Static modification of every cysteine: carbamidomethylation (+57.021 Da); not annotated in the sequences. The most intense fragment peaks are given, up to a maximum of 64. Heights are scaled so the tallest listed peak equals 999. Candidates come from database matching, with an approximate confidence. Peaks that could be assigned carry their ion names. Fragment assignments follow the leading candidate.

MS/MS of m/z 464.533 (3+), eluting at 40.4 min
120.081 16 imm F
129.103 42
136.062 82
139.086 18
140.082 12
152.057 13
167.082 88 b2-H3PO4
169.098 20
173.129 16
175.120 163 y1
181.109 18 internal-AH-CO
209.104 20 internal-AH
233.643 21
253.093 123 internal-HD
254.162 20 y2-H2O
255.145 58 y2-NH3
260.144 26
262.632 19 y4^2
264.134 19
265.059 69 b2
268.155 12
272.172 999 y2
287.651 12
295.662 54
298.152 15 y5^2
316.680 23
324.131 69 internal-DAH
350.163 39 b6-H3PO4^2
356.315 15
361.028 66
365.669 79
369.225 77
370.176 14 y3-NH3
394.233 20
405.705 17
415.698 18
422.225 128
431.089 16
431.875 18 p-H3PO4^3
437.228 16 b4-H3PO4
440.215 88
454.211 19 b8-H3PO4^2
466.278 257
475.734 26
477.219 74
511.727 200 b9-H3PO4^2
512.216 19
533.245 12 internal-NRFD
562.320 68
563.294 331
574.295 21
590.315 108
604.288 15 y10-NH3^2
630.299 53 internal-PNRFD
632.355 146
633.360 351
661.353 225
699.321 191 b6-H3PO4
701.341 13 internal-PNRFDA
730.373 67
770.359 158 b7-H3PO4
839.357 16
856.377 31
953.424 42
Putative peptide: S[Phospho]PNRFDAHDPR (secure)
Mods: phosphorylation on S1
Molecular formula: C55H83N20O21P
Theoretical neutral mass: 1390.5779 Da
Share of listed intensity explained: 48%
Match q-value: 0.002
Species: Homo sapiens

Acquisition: Species: Homo sapiens. Conditions of this sample: strain: Nalm-6; material: leukaemia cells isolated from co-culture; health: acute lymphoblastic leukaemia; medium: RPMI 1640 with 10% FBS; extract: phosphopeptides (TiO2 enrichment). Proteolytic enzyme: trypsin. Measured on Q Exactive.